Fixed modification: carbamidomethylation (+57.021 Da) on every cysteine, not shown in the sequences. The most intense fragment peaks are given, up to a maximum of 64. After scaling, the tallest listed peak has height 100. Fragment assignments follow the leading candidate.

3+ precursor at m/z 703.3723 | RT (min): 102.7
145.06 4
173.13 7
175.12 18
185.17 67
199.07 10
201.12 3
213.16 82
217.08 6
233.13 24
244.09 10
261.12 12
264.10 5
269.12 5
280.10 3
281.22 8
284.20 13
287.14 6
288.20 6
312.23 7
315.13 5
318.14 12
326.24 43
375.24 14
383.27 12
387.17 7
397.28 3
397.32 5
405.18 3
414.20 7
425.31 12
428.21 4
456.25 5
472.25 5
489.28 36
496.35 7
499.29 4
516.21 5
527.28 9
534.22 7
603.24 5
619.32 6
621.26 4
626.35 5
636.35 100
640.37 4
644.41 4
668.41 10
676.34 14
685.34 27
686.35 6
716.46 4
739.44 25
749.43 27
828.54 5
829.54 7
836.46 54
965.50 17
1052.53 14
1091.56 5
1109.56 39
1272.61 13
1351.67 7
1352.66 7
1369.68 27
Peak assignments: 145.06: int(GS), 173.13: int(SL-CO), 175.12: y1, 185.17: a2, 199.07: int(SE-H2O), 201.12: int(SL), 213.16: b2, 217.08: int(SE), 233.13: int(PY-CO), 244.09: int(AN[Deamidated]G), 261.12: int(PY), 284.20: int(IVA), 288.20: y2, 312.23: int(VIV), 315.13: int(AN[Deamidated]GA), 318.14: int(PYG), 326.24: b3, 375.24: y3, 383.27: int(VIVA), 397.32: a4, 405.18: int(PYGS), 425.31: b4, 472.25: y4-NH3, 489.28: y4, 496.35: b5, 534.22: int(PYGSE), 619.32: y5-NH3, 621.26: int(PYGSES), 636.35: y5, 676.34: y12-H2O 2+, 685.34: y12 2+, 739.44: b8, 749.43: y6, 836.46: y7, 965.50: y8, 1052.53: y9, 1109.56: y10, 1351.67: y12-H2O, 1352.66: y12-NH3, 1369.68: y12
Shortlist: {"IVIVAN[Deamidated]GAPYGSESLFNSLR": "95%"}
PTMs: deamidation on N6; Calculated monoisotopic mass: 2107.0950 Da; Precursor mass error: +0.0 ppm; Cleavages seen: 15 of 19; Source protein: Protein YchN (ychN, P0AB53); Neutral mass: 2107.095 Da

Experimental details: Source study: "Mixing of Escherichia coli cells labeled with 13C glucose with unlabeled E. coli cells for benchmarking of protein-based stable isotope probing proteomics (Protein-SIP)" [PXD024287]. The biological source of the sample is Escherichia coli. The sample: strain: K-12; material: cell pellet; medium: M9 minimal medium with glucose. The protease used was trypsin. The fragmentation method was HCD, and the measurements were made on Q Exactive Plus.